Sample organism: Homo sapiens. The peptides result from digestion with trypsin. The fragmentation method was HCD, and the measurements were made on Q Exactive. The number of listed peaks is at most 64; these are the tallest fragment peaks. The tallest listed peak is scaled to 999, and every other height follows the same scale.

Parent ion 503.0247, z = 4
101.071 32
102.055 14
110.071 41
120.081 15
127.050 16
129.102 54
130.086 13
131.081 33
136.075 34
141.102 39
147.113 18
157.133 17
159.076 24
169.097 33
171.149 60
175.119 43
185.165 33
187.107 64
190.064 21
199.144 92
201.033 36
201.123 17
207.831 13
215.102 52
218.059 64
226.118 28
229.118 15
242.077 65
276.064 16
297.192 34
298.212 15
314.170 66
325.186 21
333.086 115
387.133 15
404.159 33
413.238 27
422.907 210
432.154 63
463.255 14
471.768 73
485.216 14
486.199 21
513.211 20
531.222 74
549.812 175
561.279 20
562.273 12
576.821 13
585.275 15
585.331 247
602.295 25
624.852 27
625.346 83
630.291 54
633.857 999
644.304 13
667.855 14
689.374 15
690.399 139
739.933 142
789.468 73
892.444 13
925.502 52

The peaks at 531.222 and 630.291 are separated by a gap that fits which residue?
A residue mass of 99.068, that of valine (V), matches the observed gap of 99.069.

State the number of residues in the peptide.
Number of residues: 19.

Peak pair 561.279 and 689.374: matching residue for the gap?
Subtraction gives 128.095, which matches the residue mass of lysine (K) (128.095).

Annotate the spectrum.
175.119 -> y1 +R, 561.279 -> y5, 689.374 -> y6 +K, 471.768 -> y8 2+ +PR, 549.812 -> y10 2+ +GV, 585.331 -> y11 2+ +A, 633.857 -> y12 2+ +P, 422.907 -> y12 3+, 690.399 -> y13 2+ +I, 739.933 -> y14 2+ +V, 789.468 -> y15 2+ +V, 218.059 -> b2 +GC(+57.02), 333.086 -> b3 +D, 432.154 -> b4 +V, 531.222 -> b5 +V, 630.291 -> b6 +V, 925.502 -> y8-NH3, 463.255 -> y8-NH3 2+, 576.821 -> y11-NH3 2+, 624.852 -> y12-H2O 2+, 625.346 -> y12-NH3 2+, 513.211 -> b5-H2O, 190.064 -> a2, 404.159 -> a4, 602.295 -> a6, 141.102 -> internal PA-CO, 169.097 -> internal PA, 171.149 -> internal VV-CO, 187.107 -> internal DV-CO, 199.144 -> internal VV, 215.102 -> internal DV, 226.118 -> internal PAG, 276.064 -> internal C(+57.02)D, 298.212 -> internal VVV, 314.170 -> internal DVV, 325.186 -> internal PAGV, 413.238 -> internal DVVV

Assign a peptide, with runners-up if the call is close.
GC(+57.02)DVVVIPAGVPRKPGMTR (99%)

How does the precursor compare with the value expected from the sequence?
Taking 503.0250 as the calculated m/z, the error equals -0.7 ppm.

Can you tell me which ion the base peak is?
m/z 633.857 is due to y12 2+, that is, the last 12 residues (PAGVPRKPGMTR), charge 2+.